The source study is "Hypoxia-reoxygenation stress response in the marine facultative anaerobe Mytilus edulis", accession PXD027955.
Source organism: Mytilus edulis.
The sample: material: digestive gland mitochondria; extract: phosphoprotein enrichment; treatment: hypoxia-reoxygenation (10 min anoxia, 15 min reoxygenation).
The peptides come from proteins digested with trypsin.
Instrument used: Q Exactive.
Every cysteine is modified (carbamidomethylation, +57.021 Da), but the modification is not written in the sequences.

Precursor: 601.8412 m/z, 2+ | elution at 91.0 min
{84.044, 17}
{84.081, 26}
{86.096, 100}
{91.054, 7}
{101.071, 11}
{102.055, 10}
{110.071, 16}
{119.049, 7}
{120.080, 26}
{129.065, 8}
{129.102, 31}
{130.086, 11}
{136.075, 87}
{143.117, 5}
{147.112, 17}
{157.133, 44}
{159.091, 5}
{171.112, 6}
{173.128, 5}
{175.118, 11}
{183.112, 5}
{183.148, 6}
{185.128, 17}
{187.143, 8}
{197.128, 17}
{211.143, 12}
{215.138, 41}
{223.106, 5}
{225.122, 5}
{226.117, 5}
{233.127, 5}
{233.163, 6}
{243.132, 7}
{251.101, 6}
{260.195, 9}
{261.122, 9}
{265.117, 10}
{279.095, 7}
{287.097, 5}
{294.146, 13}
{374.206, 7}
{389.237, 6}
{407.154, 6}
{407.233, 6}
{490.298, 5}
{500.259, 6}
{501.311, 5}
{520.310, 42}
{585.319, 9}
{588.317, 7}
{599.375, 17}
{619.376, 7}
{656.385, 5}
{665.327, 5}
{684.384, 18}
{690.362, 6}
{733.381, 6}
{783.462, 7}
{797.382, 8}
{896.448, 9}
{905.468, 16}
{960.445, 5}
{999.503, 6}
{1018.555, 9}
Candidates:
  AILGNDVPYLK	99%
Theoretical neutral mass: 1201.6707 Da; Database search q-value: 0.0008; Residues the ladder does not order: A1-I2, G4-D6, P8-Y9
Marked peaks: 147.112 (y1), 260.195 (y2), 520.310 (y4), 619.376 (y5), 905.468 (y8), 1018.555 (y9), 185.128 (b2), 129.102 (y1-18), 130.086 (y1-17), 157.133 (a2), 143.117 (internal LG-28), 171.112 (internal LG), 197.128 (internal VP), 233.127 (internal PY-28), 261.122 (internal PY), 287.097 (internal GND), 374.206 (internal PYL), 84.081 (imm. K-17), 86.096 (imm. L/I), 136.075 (imm. Y)